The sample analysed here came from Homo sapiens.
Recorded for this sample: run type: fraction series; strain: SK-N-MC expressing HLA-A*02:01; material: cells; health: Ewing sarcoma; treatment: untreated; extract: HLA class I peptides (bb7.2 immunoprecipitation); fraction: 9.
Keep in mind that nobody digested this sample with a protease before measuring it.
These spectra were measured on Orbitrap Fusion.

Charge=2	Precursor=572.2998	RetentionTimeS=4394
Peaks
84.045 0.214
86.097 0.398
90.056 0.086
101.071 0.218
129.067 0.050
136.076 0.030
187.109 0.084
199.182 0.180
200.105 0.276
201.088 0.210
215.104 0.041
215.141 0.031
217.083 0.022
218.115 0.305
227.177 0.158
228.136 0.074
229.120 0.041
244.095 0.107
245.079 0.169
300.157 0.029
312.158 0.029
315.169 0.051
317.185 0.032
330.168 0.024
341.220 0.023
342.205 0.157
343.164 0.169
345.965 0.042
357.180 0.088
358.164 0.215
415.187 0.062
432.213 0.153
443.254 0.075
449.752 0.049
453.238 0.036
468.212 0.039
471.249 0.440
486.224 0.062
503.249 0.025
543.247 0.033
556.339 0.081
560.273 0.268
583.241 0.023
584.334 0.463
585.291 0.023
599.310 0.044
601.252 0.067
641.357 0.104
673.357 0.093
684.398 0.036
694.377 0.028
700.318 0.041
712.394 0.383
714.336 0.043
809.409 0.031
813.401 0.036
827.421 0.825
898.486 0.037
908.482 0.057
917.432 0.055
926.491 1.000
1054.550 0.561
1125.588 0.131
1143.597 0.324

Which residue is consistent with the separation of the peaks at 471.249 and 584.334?
For a gap of 113.085, the match is leucine or isoleucine (L/I), with residue mass 113.084.

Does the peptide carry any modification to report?
No modifications to list.

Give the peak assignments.
84.045,E-H2O immonium
86.097,L/I immonium
90.056,y1
101.071,Q immonium
129.067,int(GA)
187.109,int(DV-CO)
199.182,a2
200.105,y2-H2O
201.088,y2-NH3
215.104,int(DV)
217.083,int(DE-CO)
218.115,y2
227.177,b2
228.136,int(VQ)
229.120,int(LD)
244.095,int(GAD)
245.079,int(DE)
300.157,y3-NH3
317.185,y3
342.205,b3
343.164,int(DVQ)
357.180,int(IGAD)
358.164,int(LDE)
415.187,y4-NH3
432.213,y4
443.254,a4
453.238,b4-H2O
471.249,b4
486.224,y5-NH3
503.249,y5
543.247,y6-NH3
556.339,a5
560.273,y6
584.334,b5
641.357,b6
673.357,y7
684.398,a7
694.377,b7-H2O
712.394,b7
809.409,b8-H2O
827.421,b8
908.482,b9-H2O
917.432,y9
926.491,b9
1054.550,b10
1143.597,precursor

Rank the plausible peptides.
#1 ILDEIGADVQA (high, 99%)

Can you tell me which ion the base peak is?
At m/z 926.491 the ion is b9, which denotes the first 9 residues (ILDEIGADV), charge 1+.

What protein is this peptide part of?
Pyrroline-5-carboxylate reductase 2 (PYCR2, Q96C36), residues 78 to 88.

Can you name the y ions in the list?
y1, y2, y3, y4, y5, y6, y7 and y9.

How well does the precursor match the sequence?
The error is +2.7 ppm relative to the theoretical m/z of 572.2982.